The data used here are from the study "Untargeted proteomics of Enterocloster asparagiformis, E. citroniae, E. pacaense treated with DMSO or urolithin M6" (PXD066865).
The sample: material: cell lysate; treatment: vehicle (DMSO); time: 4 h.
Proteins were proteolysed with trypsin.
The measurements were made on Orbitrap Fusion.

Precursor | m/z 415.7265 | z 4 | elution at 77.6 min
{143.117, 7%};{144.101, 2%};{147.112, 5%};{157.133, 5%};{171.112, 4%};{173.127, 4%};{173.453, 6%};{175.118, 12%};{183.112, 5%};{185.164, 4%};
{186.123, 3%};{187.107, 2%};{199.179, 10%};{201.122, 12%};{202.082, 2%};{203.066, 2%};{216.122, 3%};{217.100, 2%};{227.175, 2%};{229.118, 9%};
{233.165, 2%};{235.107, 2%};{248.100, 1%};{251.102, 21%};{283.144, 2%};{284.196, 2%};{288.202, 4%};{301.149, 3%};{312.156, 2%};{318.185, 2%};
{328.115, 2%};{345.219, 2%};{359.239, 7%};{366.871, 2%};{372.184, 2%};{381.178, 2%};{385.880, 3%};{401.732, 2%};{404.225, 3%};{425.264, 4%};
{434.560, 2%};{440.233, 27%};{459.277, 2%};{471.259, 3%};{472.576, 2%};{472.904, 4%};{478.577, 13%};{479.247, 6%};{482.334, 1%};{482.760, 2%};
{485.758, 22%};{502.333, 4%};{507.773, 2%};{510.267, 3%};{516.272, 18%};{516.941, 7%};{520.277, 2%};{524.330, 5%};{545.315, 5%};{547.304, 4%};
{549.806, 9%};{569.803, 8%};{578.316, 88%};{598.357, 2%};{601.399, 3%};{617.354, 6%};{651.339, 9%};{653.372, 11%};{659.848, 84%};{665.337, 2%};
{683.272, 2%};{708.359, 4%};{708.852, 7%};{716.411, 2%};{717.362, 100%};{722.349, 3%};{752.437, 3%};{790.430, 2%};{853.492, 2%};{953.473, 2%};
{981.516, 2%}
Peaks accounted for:
175.118  y1+ +R
359.239  y3+ +LA
651.339  y5+ +YE
404.225  y6++ +R
485.758  y7++ +Y
549.806  y8++ +K
366.871  y8+++
578.316  y9++ +G
385.880  y9+++
659.848  y10++ +Y
440.233  y10+++
717.362  y11++ +D
478.577  y11+++
516.272  y12+++ +I
227.175  b2+ +II
434.560  b10+++
471.259  y4-NH3+
569.803  y9-NH3++
708.359  y11-H2O++
708.852  y11-NH3++
199.179  a2+
186.123  internal GK
201.122  internal ID-CO
229.118  internal ID
Likeliest peptide: IIDYGKYRYELAR
Probability: 0.99
Modifications: none
Elemental formula: C77H118N20O21
Calculated mass: 1658.8780 Da
Precursor error: -0.7 ppm
Matched intensity: 70%
Bonds covered: 10 of 12
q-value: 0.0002
Neutral mass: 1658.877 Da